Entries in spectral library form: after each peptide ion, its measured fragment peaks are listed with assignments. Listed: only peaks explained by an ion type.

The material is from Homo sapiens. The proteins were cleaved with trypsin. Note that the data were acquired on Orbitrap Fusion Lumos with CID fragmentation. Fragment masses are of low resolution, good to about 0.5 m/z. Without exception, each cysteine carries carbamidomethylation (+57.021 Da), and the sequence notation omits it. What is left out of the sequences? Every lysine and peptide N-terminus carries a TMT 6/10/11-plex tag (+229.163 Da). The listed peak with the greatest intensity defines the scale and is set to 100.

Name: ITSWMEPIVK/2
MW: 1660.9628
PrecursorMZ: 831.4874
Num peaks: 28
315.4 10 a1
343.2 16 b1
376.3 28 y1
444.3 12 b2
475.3 22 y2
513.3 5 b3-H2O
531.4 13 b3
588.5 3 y3
685.5 100 y4
686.4 6 y4 isotope
717.4 26 b4
796.5 11 y5-H2O
814.7 32 y5
820.5 3 a5
822.6 29 precursor-H2O^2
848.5 19 b5
945.6 30 y6
977.6 85 b6
1074.4 3 b7
1131.7 18 y7
1132.7 4 y7 isotope
1187.6 16 b8
1188.5 4 b8 isotope
1218.8 18 y8
1219.7 4 y8 isotope
1286.8 23 b9
1319.8 36 y9
1320.8 12 y9 isotope
Certainty: 99%

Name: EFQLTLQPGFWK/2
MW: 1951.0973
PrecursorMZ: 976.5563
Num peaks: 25
331.2 4 a1
376.3 11 y1
506.2 6 b2
562.3 10 y2
606.2 6 a3
634.3 24 b3
635.3 10 b3 isotope
709.6 9 y3
719.3 5 a4
747.4 20 b4
766.4 11 y4
830.3 6 b5-H2O
848.5 19 b5
863.5 100 y5
943.5 14 b6-H2O
944.5 15 b6-NH3
945.4 4 b6-NH3 isotope
961.5 13 b6
991.5 4 y6
1061.5 5 a7
1089.6 50 b7
1104.5 9 y7
1205.7 17 y8
1243.8 3 b9
1318.7 6 y9
Certainty: 99%

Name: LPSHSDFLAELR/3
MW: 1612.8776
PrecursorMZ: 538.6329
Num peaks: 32
175.2 3 y1
271.2 3 y2-NH3
288.2 65 y2
323.9 13 b4-H2O^2
332.7 27 b4^2
343.3 10 b1
376.3 41 b5^2
417.3 8 y3
424.9 30 y11^3 or b6-H2O^2
433.9 85 b6^2
488.2 40 y4
489.3 7 y4 isotope
498.4 14 b7-H2O^2
507.4 69 b7^2
509.3 11 b3-H2O
532.7 100 precursor-H2O^3
554.9 11 b8-H2O^2
563.9 36 b8^2
590.5 11 b9-H2O^2
599.4 34 b9^2
601.3 32 y5
602.4 6 y5 isotope
655.0 52 b10-H2O^2
664.0 74 b10^2
720.4 4 b11^2
730.4 3 y6-H2O
748.4 34 y6
749.5 9 y6 isotope
863.5 25 y7
864.5 6 y7 isotope
950.5 34 y8
951.7 12 y8 isotope
Certainty: 99%

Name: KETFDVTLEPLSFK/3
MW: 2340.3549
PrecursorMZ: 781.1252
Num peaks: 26
376.3 4 y1
410.7 6 y5^2
523.3 6 y2
540.4 29 b5^2
589.9 8 b6^2
610.3 12 y3
611.2 3 y3 isotope
631.6 9 b7-H2O^2
640.6 19 b7^2
688.0 12 b8-H2O^2
697.0 21 b8^2
723.4 4 y4
724.4 2 y4 isotope
752.4 2 b9-H2O^2
761.6 100 b9^2
810.1 6 b10^2
820.5 49 y5
866.6 6 b11^2
1062.6 3 y7
1163.7 2 y8
1164.6 2 y8 isotope
1262.8 3 y9
1263.8 2 y9 isotope
1392.8 1 b8
1521.8 4 b9
1523.0 3 b9 isotope
Certainty: 99%

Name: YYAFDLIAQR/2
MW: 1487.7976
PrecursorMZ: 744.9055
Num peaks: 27
286.2 2 y2-NH3
357.2 3 y3-NH3
365.3 6 a1
374.2 3 y3
393.2 15 b1
394.2 1 b1 isotope
487.3 3 y4
528.3 4 a2
556.3 13 b2
557.3 1 b2 isotope
583.3 2 y5-NH3
600.4 87 y5
601.4 8 y5 isotope
627.4 14 b3
715.4 7 y6
716.5 1 y6 isotope
736.1 10 precursor-H2O^2
774.4 6 b4
862.4 9 y7
863.6 2 y7 isotope
889.6 100 b5
933.7 19 y8
1002.7 27 b6
1096.8 33 y9
1115.8 19 b7
1186.9 11 b8
1314.9 7 b9
Certainty: 99%